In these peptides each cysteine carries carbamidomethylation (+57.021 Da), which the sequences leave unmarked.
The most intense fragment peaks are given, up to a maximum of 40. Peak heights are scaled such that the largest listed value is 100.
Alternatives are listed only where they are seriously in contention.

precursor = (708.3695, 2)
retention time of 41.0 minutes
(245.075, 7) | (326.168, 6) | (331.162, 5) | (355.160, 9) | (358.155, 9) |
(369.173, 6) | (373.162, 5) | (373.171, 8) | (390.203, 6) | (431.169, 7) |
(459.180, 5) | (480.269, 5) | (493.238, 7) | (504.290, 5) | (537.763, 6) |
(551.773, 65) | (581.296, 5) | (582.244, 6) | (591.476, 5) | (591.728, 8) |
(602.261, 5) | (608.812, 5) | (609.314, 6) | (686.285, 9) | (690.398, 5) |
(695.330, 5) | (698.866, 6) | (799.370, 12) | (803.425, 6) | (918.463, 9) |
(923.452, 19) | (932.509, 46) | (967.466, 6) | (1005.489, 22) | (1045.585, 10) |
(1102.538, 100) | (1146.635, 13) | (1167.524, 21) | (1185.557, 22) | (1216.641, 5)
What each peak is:
- y3, 390.20
- y7, 803.43
- y8, 918.46
- y9, 1005.49
- y10, 1102.54
- y10^2, 551.77
- y3-17, 373.17
Ranking:
- SLLPSDNSVIQDK (90%)
Modified residues: none | Calculated mass: 1414.7304 Da | Intensity explained: 42% | Protein: Importin-11 (IPO11, Q9UI26) | Protein positions: 854-866 | Protein's organism: Homo sapiens | Measured neutral mass: 1414.724 Da | Peptide ends: one end was not made by the enzyme | Order taken from the database: S1-L3, N7-I10, Q11-K13

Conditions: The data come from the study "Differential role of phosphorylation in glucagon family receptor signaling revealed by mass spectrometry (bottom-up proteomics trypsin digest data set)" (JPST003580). Source organism: Homo sapiens. Experimental condition: strain: FreeStyle 293-F; material: cells; treatment: vehicle (DMSO); time: 10 min. The protease here was trypsin.